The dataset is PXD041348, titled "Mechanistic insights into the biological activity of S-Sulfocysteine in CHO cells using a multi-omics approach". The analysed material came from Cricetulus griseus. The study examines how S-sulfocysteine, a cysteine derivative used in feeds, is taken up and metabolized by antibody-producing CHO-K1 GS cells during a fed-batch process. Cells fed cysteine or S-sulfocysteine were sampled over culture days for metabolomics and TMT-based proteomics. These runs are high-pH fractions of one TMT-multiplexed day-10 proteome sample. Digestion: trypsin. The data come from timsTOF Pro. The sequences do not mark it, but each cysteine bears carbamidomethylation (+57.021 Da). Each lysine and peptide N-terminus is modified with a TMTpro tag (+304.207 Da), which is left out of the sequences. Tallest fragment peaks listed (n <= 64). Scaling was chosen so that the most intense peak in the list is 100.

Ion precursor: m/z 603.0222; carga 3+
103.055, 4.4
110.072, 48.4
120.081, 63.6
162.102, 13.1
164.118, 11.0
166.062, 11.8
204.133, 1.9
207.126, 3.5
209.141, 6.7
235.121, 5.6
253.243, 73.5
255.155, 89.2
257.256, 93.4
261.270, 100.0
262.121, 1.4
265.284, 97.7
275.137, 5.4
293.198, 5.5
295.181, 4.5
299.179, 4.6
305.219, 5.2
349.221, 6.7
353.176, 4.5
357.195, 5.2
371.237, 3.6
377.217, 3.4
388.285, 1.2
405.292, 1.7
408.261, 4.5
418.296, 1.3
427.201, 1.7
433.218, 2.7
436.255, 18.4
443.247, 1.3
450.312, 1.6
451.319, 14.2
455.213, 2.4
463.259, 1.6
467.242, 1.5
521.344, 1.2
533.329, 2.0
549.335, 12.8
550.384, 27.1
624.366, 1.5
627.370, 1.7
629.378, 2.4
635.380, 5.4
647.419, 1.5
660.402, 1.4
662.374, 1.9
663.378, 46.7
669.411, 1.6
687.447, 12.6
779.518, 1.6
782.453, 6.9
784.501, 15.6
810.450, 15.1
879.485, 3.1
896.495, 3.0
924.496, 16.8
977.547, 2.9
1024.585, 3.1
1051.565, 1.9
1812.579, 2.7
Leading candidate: MLNFNVPHVK - 0.99
Precursor mass error: -1.3 ppm; Backbone bonds with an ion: 9 of 9; Stretches of unproven order: none
Annotation: 110.072 immonium H; 120.081 immonium F; 408.261 a1; 436.255 b1; 451.319 y1; 521.344 a2; 549.335 b2; 550.384 y2; 635.380 a3; 663.378 b3; 687.447 y3; 782.453 a4; 784.501 y4; 810.450 b4; 896.495 a5; 924.496 b5